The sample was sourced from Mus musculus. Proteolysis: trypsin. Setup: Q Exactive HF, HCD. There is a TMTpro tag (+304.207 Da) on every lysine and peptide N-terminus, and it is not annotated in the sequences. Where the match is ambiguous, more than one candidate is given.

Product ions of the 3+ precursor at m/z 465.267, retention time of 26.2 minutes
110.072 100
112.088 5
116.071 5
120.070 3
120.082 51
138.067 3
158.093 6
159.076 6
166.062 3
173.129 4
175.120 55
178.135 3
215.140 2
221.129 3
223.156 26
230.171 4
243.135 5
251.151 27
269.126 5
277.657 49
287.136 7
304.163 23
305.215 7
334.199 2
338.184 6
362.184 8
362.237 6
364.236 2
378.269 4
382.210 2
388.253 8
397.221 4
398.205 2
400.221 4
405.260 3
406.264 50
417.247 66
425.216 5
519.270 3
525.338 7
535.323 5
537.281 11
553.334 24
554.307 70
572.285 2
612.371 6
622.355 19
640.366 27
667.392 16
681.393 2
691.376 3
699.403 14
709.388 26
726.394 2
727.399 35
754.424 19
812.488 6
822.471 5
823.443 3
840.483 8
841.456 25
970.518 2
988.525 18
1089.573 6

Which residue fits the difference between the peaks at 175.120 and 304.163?
They sit 129.043 apart, and that matches glutamate (E) (residue mass 129.043).

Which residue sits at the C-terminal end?
Arginine (R).

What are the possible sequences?
TFSSLHIER - 99%

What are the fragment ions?
110.072 = immonium H, 112.088 = immonium R-NH3, 120.082 = immonium F, 158.093 = y1-NH3, 175.120 = y1, 215.140 = int IE-CO, 223.156 = int LH-CO, 243.135 = int IE, 251.151 = int LH, 277.657 = y4++, 287.136 = y2-NH3, 304.163 = y2, 305.215 = tag ion, 334.199 = y5++, 338.184 = int SLH, 364.236 = int LHI, 378.269 = a1, 400.221 = y3-NH3, 406.264 = b1, 417.247 = y3, 425.216 = int SSLH, 525.338 = a2, 535.323 = b2-H2O, 537.281 = y4-NH3, 553.334 = b2, 554.307 = y4, 612.371 = a3, 622.355 = b3-H2O, 640.366 = b3, 667.392 = y5, 699.403 = a4, 709.388 = b4-H2O, 727.399 = b4, 754.424 = y6, 812.488 = a5, 822.471 = b5-H2O, 823.443 = y7-H2O, 840.483 = b5, 841.456 = y7, 970.518 = y8-H2O, 988.525 = y8